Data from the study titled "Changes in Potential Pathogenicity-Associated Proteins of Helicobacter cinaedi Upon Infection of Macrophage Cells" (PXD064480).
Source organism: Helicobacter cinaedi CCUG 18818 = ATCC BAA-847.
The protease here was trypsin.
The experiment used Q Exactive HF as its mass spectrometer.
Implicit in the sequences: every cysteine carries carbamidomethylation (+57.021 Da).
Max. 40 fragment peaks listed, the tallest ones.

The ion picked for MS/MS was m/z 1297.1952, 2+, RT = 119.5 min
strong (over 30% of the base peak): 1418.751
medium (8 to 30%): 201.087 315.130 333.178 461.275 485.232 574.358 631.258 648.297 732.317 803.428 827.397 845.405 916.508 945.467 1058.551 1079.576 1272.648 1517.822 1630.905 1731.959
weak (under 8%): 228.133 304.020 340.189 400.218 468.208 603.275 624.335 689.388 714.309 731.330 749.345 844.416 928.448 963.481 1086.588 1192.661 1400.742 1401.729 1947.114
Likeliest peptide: AENLGYTLTLVPELYLNDIKGEK
Confidence in the match: 0.99
PTMs: none | Molecular formula: C118H189N27O38 | Calculated monoisotopic mass: 2592.3687 Da | Explained intensity: 83% | From protein: Alkanesulfonate monooxygenase (HCBAA847_2293, A0AAI8QI79) | Position in protein: 36-58 | Taxon: Helicobacter cinaedi
Peak assignments:
| m/z | ion |
|---|---|
| 333.178 | y3 +GEK |
| 461.275 | y4 +K |
| 574.358 | y5 +I |
| 689.388 | y6 +D |
| 803.428 | y7 +N |
| 916.508 | y8 +L |
| 1079.576 | y9 +Y |
| 1192.661 | y10 +L |
| 1418.751 | y12 +PE |
| 1517.822 | y13 +V |
| 1630.905 | y14 +L |
| 1731.959 | y15 +T |
| 201.087 | b2 +AE |
| 315.130 | b3 +N |
| 485.232 | b5 +LG |
| 648.297 | b6 +Y |
| 749.345 | b7 +T |
| 963.481 | b9 +LT |
| 1401.729 | b13 |
| 1400.742 | y12-H2O |
| 468.208 | b5-NH3 |
| 731.330 | b7-H2O |
| 732.317 | b7-NH3 |
| 844.416 | b8-H2O |
| 845.405 | b8-NH3 |
| 945.467 | b9-H2O |
| 1058.551 | b10-H2O |
| 228.133 | internal NL |
| 340.189 | internal PEL |